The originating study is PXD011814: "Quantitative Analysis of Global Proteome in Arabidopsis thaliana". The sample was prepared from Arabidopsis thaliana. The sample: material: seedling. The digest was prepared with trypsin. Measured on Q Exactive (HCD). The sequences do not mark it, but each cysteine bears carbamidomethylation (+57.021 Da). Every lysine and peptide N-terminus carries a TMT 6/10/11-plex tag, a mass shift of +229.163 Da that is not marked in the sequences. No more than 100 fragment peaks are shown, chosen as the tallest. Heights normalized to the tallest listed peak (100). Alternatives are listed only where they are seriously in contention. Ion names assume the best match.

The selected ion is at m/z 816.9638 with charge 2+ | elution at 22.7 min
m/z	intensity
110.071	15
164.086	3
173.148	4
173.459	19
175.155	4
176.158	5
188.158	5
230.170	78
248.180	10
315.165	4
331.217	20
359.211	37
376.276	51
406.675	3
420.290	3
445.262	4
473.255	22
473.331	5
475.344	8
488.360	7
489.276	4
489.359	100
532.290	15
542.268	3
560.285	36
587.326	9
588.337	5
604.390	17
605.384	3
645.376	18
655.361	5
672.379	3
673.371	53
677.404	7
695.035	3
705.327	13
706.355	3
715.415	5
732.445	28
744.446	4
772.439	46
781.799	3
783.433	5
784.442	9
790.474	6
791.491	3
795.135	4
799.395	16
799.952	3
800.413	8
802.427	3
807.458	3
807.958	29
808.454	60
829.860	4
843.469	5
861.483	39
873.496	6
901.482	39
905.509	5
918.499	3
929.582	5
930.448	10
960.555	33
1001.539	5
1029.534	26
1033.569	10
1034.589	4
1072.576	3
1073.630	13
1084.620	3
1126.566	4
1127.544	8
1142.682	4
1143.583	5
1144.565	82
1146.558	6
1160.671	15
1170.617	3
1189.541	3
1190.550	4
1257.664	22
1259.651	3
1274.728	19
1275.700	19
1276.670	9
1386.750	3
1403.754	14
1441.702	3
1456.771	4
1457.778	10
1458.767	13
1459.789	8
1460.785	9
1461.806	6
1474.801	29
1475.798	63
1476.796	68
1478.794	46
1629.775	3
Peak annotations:
m/z 376.276: y1 +K
m/z 489.359: y2 +L
m/z 604.390: y3 +D
m/z 732.445: y4 +Q
m/z 861.483: y5 +E
m/z 960.555: y6 +V
m/z 1073.630: y7 +L
m/z 1160.671: y8 +S
m/z 1274.728: y9 +N
m/z 359.211: b1 +E
m/z 473.255: b2 +N
m/z 560.285: b3 +S
m/z 673.371: b4 +L
m/z 772.439: b5 +V
m/z 901.482: b6 +E
m/z 1029.534: b7 +Q
m/z 1144.565: b8 +D
m/z 1257.664: b9 +L
m/z 715.415: y4-NH3
m/z 843.469: y5-H2O
m/z 655.361: b4-H2O
m/z 1126.566: b8-H2O
m/z 1127.544: b8-NH3
m/z 331.217: a1
m/z 445.262: a2
m/z 532.290: a3
m/z 645.376: a4
m/z 744.446: a5
m/z 1001.539: a7
m/z 807.958: precursor-H2O²⁺
m/z 808.454: precursor-NH3²⁺
m/z 315.165: NSL internal
m/z 230.170: whole tag
What it could be:
  ENSLVEQDLK (confidence 99%)
Modifications: only the fixed ones
Chemical formula: C65[13C]8H123N15[15N]2O24
Theoretical neutral mass: 1631.9136 Da
Precursor mass error: -0.3 ppm
Intensity explained: 61%
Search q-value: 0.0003
Precursor neutral mass: 1631.913 Da
Stretches of unproven order: none